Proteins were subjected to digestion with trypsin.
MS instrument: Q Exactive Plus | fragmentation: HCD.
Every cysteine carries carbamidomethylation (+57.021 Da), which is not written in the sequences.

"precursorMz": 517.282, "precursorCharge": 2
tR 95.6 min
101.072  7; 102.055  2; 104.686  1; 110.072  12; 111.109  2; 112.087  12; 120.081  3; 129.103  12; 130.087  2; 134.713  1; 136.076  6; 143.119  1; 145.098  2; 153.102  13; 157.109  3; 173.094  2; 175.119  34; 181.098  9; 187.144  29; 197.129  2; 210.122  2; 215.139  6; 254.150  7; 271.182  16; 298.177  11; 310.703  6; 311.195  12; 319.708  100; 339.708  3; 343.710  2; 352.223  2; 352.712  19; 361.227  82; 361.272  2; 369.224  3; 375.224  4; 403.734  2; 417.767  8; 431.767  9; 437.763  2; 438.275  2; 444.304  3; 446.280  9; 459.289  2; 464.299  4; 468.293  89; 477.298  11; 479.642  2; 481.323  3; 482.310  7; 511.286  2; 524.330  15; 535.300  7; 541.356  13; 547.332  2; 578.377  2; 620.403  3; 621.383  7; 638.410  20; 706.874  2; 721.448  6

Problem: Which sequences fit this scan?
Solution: TLT[Phospho]PPLRR - 99%

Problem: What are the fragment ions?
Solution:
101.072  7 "n/a"; 102.055  2 "n/a"; 104.686  1 "n/a"; 110.072  12 "n/a"; 111.109  2 "n/a"; 112.087  12 "R-NH3 immonium"; 120.081  3 "n/a"; 129.103  12 "n/a"; 130.087  2 "n/a"; 134.713  1 "n/a"; 136.076  6 "n/a"; 143.119  1 "n/a"; 145.098  2 "n/a"; 153.102  13 "n/a"; 157.109  3 "y1-H2O"; 173.094  2 "n/a"; 175.119  34 "y1"; 181.098  9 "n/a"; 187.144  29 "a2"; 197.129  2 "b2-H2O"; 210.122  2 "n/a"; 215.139  6 "b2"; 254.150  7 "n/a"; 271.182  16 "y4^2+"; 298.177  11 "b3-H3PO4"; 310.703  6 "n/a"; 311.195  12 "y5-NH3^2+"; 319.708  100 "y5^2+"; 339.708  3 "n/a"; 343.710  2 "n/a"; 352.223  2 "n/a"; 352.712  19 "n/a"; 361.227  82 "y6-H3PO4^2+"; 361.272  2 "n/a"; 369.224  3 "n/a"; 375.224  4 "n/a"; 403.734  2 "n/a"; 417.767  8 "y7-H3PO4^2+"; 431.767  9 "n/a"; 437.763  2 "n/a"; 438.275  2 "n/a"; 444.304  3 "y3"; 446.280  9 "n/a"; 459.289  2 "n/a"; 464.299  4 "int(PPLR)"; 468.293  89 "p-H3PO4^2+"; 477.298  11 "n/a"; 479.642  2 "n/a"; 481.323  3 "n/a"; 482.310  7 "n/a"; 511.286  2 "n/a"; 524.330  15 "y4-NH3"; 535.300  7 "n/a"; 541.356  13 "y4"; 547.332  2 "n/a"; 578.377  2 "n/a"; 620.403  3 "n/a"; 621.383  7 "y5-NH3"; 638.410  20 "y5"; 706.874  2 "n/a"; 721.448  6 "y6-H3PO4"

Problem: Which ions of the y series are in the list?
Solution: y1, y3, y4 and y5.

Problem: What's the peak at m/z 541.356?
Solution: The ion observed at m/z 541.356 is y4. It represents the last 4 residues (PLRR), charge 1+.